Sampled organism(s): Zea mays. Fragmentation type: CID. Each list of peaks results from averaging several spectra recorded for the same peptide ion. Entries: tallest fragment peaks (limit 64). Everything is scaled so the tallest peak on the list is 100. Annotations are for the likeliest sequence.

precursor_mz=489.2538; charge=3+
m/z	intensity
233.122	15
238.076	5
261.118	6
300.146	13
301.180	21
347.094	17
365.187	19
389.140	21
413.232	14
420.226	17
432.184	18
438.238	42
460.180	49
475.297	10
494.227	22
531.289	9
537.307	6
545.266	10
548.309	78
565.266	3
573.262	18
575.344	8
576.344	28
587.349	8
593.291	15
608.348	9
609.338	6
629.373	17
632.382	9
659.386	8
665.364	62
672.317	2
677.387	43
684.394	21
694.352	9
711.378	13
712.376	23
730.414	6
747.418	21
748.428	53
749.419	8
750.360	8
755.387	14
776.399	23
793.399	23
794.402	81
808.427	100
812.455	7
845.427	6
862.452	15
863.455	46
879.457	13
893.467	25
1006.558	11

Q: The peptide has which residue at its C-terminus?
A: Residue: lysine (K).

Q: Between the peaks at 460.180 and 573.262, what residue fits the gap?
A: The residue mass of leucine or isoleucine (L/I) is 113.084, which matches the gap of 113.082.

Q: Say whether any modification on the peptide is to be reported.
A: Yes, this peptide carries carbamidomethylation on C2.

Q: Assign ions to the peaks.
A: 794.402 = y8; 665.364 = y7; 460.180 = b4; 438.238 = y4; 893.467 = y9; 776.399 = y8-H2O; 301.180 = y3; 389.140 = b3; 365.187 = int GAVH; 432.184 = a4; 573.262 = b5; 420.226 = y4-H2O; 347.094 = int C(cam)DA; 413.232 = int ALVE; 300.146 = int DAL; 1006.558 = y10; 545.266 = a5; 608.348 = y6; 537.307 = y5; 672.317 = b6

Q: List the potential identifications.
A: LC(cam)DALVEGAVHPGK
Reliability: 0.99

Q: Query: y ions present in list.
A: y3, y4, y5, y6, y7, y8, y9 and y10.